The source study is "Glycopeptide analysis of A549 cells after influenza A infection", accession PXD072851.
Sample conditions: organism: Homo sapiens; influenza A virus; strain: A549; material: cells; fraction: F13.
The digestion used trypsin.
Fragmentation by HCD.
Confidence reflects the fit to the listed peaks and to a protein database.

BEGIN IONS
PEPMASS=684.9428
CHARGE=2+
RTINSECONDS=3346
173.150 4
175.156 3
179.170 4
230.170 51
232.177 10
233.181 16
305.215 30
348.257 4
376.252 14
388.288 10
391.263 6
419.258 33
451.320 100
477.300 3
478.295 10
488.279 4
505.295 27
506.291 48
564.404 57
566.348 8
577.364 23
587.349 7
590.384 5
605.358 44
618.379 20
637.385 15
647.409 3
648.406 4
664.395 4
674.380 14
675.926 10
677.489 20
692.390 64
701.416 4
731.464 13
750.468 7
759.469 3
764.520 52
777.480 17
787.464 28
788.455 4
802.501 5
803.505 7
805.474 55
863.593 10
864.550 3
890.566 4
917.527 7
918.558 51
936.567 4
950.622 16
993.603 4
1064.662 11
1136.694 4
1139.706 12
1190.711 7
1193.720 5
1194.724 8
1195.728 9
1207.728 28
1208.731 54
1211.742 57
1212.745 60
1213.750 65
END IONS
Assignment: (tmtpro)-NSVSLLK(tmtpro)
Estimated confidence: 50%
Runners-up: (tmtpro)-NSVSIIK(tmtpro), 45%
Mass alone cannot separate the I and L versions.
Precursor neutral mass: 1367.871 Da
Peak assignments, taking the likeliest candidate: {"y1": 451.320, "y2": 564.404, "y3": 677.489, "y4": 764.520, "y5": 863.593, "y6": 950.622, "b1": 419.258, "b2": 506.291, "b3": 605.358, "b4": 692.390, "b5": 805.474, "b6": 918.558, "b2-H2O": 488.279, "b3-H2O": 587.349, "b4-H2O": 674.380, "b5-H2O": 787.464, "b5-NH3": 788.455, "a1": 391.263, "a2": 478.295, "a3": 577.364, "a4": 664.395, "a5": 777.480, "a6": 890.566, "tag ion": 305.215}
Likely also present: (tmtpro)-AEIIADK(tmtpro)/2 at m/z 684.42, with b2 505.295, y2 566.348, b3 618.379, y3 637.385, b4 731.464, y4 750.468, b5 802.501, b6 917.527